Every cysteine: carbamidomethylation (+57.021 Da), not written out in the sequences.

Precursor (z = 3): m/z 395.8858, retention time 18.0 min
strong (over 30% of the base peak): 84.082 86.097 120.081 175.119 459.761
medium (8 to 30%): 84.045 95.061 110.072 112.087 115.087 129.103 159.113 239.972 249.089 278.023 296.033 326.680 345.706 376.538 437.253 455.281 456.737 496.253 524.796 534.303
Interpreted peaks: y1 175.119; y3 437.253; y4 534.303; y5(2+) 345.706; y7(2+) 459.761; b4 496.253; b5(2+) 326.680; b7(2+) 456.737; a1 84.045; imm(L/I) 86.097; imm(R-NH3) 112.087
Best match: (-17.03)-QRLDRPYVR (0.90)
PTMs: cyclisation to pyroglutamate on the N-terminus
Theoretical neutral mass: 1184.6414 Da
Precursor error: -4.9 ppm
Share of listed intensity explained: 56%
Bond coverage: 6 of 8
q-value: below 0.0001
Protein match: NADH-quinone oxidoreductase (nuoG, A0A0H3C8S6)
Precursor neutral mass: 1184.636 Da

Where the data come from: The sample comes from Caulobacter vibrioides. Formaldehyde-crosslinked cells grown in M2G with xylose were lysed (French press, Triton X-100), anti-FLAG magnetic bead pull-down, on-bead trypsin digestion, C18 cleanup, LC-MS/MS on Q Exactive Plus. Digested with trypsin. Fragmentation by HCD; spectra measured on Q Exactive Plus.